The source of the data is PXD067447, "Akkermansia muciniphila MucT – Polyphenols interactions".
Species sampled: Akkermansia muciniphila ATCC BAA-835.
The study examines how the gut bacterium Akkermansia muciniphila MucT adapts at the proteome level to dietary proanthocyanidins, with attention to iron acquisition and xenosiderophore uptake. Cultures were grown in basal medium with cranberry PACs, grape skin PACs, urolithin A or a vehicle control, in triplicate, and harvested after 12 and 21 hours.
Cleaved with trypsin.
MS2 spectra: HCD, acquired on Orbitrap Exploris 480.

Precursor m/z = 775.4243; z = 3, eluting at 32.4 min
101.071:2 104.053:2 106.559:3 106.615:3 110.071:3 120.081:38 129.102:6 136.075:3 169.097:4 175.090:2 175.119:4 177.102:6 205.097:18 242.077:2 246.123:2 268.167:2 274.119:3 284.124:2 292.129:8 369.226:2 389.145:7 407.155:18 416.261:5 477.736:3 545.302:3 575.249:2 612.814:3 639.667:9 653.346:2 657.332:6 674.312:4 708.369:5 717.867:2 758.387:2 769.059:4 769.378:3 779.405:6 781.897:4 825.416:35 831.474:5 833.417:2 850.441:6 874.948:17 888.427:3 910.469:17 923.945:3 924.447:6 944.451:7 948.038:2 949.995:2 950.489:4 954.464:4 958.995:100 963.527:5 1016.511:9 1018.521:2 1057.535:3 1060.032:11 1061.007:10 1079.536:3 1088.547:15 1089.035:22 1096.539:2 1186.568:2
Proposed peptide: GLQMHIGSQLTQAKPFLEAVR
Match probability: 60%
Next best: PADILELGRQMPFFHRAAVR [10%]
Observed mass: 2323.251 Da
Peak assignments (top candidate): 120.081 -> F immonium | 831.474 -> y7 | 175.119 -> y1 | 110.071 -> H immonium | 104.053 -> M immonium | 948.038 -> y17^2 | 101.071 -> Q immonium